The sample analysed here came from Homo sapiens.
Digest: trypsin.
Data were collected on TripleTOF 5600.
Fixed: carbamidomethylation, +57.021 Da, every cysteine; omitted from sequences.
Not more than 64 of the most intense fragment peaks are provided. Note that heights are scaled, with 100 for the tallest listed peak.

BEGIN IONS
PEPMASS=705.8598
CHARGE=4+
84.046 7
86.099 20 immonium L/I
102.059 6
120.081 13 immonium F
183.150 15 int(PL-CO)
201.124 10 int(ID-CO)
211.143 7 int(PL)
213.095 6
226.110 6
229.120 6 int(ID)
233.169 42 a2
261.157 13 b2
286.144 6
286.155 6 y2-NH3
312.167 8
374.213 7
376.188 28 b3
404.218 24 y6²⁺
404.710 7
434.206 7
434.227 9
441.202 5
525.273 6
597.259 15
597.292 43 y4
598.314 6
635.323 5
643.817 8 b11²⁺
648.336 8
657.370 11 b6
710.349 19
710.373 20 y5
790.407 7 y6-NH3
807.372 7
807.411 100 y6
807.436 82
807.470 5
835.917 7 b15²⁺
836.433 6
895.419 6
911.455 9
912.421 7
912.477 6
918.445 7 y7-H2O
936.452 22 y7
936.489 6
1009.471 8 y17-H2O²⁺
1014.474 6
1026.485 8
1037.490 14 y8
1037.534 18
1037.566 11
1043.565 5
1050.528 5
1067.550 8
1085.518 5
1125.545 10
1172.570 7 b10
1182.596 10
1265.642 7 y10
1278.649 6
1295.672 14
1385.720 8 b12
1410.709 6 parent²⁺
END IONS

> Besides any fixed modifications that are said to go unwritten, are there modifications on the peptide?
No, there is none to report.

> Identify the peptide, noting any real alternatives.
FIDPLAKEEENVGIDITEPLYMQR (near certain)

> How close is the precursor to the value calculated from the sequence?
The error is +1.8 ppm relative to the theoretical m/z of 705.8586.

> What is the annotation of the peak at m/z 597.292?
At m/z 597.292: y4, corresponding to the last 4 residues (YMQR), charge 1+.